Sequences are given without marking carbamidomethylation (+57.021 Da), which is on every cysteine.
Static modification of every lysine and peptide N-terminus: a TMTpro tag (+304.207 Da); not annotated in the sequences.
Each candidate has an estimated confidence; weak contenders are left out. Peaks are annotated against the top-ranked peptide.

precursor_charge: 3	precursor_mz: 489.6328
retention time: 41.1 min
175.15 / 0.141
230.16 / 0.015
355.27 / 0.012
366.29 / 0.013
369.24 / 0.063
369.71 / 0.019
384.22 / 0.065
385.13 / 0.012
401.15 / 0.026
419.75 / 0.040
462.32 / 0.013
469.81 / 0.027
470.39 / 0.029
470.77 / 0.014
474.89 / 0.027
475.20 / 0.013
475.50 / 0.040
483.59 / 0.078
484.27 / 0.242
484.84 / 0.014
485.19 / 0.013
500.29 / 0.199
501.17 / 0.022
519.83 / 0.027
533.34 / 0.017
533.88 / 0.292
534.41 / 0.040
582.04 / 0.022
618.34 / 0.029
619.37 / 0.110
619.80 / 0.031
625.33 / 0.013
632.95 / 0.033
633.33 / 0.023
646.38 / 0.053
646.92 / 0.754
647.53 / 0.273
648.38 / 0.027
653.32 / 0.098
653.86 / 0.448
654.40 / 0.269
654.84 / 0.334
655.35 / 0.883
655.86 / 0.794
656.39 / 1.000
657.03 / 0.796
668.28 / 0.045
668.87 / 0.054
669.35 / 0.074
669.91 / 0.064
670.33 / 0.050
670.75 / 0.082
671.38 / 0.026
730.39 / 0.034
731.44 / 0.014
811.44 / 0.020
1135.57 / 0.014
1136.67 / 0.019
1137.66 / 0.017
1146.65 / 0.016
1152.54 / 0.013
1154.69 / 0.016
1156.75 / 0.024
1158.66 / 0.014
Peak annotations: {"y1": 175.15, "b1^2+": 369.24, "y3-NH3": 384.22, "y3-NH3 isotope": 385.13, "y3": 401.15, "b2^2+": 419.75, "b3^2+": 484.27, "y4": 500.29, "y4 isotope": 501.17, "b4^2+": 533.88, "b6^2+": 646.92, "y6": 730.39, "y6 isotope": 731.44}
Assignment: KTEVPER
Confidence: secure, 98%
Not ruled out: -
Modifications: only the fixed ones
Intensity explained: 24%

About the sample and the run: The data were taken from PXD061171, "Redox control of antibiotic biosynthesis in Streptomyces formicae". Organism: Streptomyces formicae. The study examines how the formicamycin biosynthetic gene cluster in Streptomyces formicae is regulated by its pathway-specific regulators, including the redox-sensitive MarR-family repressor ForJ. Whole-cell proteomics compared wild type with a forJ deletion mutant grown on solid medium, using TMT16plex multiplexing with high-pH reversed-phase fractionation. Sample details: material: whole-cell biomass; medium: SFM agar; time: 5 days growth. Proteins were digested with trypsin. Measured on Orbitrap Eclipse (CID). Fragment m/z values are accurate only to about 0.5.